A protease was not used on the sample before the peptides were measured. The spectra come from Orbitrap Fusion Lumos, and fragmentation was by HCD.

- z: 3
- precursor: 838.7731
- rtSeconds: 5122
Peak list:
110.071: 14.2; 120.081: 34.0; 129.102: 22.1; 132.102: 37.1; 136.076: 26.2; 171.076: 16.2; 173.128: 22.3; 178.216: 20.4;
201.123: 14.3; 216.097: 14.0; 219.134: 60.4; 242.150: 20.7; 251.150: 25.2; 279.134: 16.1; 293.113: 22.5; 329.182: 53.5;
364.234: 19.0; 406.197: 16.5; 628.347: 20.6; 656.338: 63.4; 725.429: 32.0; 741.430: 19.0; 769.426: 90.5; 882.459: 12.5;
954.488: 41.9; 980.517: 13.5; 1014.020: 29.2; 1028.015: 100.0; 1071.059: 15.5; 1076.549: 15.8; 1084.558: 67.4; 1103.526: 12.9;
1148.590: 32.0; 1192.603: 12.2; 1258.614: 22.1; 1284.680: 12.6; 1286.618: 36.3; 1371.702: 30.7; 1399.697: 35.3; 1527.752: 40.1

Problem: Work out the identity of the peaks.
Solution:
- 132.10: y(1) +L
- 219.13: y(2) +S
- 293.11: b(2) +YE
- 406.20: b(3) +I
- 656.34: b(5) +LH
- 769.43: b(6) +L
- 980.52: b(8) +PN
- 954.49: b(16)^2
- 1028.02: b(17)^2 +F
- 1084.56: b(18)^2 +I
- 1148.59: b(19)^2 +Q
- 201.12: y(2)-H2O
- 329.18: y(3)-H2O
- 628.35: a(5)
- 741.43: a(6)
- 216.10: QS internal
- 242.15: IQ internal
- 251.15: LH internal
- 364.23: ILH internal
- 110.07: imm. H
- 120.08: imm. F
- 136.08: imm. Y

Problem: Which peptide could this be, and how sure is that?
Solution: YEILHLPNLTEEQRNGFIQSL
Reliability: 99%
Alternatives: n/a